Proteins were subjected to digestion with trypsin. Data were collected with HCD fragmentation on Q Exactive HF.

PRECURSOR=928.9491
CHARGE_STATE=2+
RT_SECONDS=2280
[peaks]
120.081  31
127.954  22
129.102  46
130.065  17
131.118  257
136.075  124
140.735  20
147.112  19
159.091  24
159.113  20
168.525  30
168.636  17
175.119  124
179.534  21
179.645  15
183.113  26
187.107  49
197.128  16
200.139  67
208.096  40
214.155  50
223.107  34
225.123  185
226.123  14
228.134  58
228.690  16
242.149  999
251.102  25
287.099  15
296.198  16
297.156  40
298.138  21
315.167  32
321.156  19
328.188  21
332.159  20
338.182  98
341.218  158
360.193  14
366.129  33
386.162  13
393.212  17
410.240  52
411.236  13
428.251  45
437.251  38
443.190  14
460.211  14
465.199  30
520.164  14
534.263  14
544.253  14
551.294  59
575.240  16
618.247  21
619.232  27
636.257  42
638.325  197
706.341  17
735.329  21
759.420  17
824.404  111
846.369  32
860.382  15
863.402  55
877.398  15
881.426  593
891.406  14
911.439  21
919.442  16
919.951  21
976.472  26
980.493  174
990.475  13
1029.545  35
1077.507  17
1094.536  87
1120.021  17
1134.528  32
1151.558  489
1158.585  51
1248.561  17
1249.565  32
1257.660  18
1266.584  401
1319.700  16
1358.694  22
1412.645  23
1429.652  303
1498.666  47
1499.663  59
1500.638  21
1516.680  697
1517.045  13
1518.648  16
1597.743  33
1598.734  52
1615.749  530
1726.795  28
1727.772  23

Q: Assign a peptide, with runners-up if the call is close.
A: IQVSYDGNVGWSNVYR (near certain, 99%)

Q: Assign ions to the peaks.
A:
136.075 immonium Y
159.091 immonium W
159.113 VS-CO internal
175.119 y1+
187.107 VS internal
200.139 QV-CO internal
214.155 a2+
223.107 SY-CO internal
225.123 b2-NH3+
228.134 QV internal
242.149 b2+
251.102 SY internal
287.099 DGN internal
297.156 QVS-H2O internal
315.167 QVS internal
321.156 y2-NH3+
338.182 y2+
341.218 b3+
366.129 SYD internal
410.240 b4-H2O+
428.251 b4+
437.251 y3+
465.199 VSYD internal
534.263 y4-NH3+
551.294 y4+
638.325 y5+
706.341 b6+
824.404 y6+
860.382 b8-NH3+
877.398 b8+
881.426 y7+
919.951 p-H2O++
976.472 b9+
980.493 y8+
1077.507 y9-NH3+
1094.536 y9+
1134.528 y10-NH3+
1151.558 y10+
1249.565 y11-NH3+
1266.584 y11+
1429.652 y12+
1498.666 y13-H2O+
1499.663 y13-NH3+
1516.680 y13+
1597.743 y14-H2O+
1598.734 y14-NH3+
1615.749 y14+
1726.795 y15-NH3+

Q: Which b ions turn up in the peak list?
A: b2, b3, b4, b6, b8 and b9.

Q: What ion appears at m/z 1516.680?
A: The annotation at m/z 1516.680 is y13+, which stands for the last 13 residues (SYDGNVGWSNVYR), charge 1+.